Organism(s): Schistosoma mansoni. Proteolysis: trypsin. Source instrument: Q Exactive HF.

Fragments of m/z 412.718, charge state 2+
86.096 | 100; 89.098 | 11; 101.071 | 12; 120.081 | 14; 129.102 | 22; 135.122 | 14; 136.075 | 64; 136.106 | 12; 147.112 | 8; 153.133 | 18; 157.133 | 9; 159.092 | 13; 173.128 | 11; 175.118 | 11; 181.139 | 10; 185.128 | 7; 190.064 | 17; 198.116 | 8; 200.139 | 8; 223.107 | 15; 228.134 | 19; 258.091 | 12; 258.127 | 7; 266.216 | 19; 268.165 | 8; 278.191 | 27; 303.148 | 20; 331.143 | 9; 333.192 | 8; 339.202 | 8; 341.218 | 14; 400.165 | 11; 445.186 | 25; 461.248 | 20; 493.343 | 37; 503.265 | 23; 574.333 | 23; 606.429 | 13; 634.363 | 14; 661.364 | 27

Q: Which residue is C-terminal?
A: Lysine (K)

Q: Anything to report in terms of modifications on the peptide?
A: None to report.

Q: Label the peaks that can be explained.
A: 147.112 = y1 +K; 333.192 = y2 +W; 461.248 = y4 +GA; 574.333 = y5 +L; 661.364 = y6 +S; 129.102 = y1-H2O; 223.107 = a2; 86.096 = imm L/I; 136.075 = imm Y; 159.092 = imm W

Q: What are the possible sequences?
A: YSLGAWK
Estimated confidence: 0.99
Could also be: none

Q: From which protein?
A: Dolichyl-phosphate beta-glucosyltransferase (A0A3Q0KE65), residues 315 to 321.

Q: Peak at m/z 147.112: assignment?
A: Ion: y1. m/z: 147.112. Corresponds to the last residue (K), charge 1+.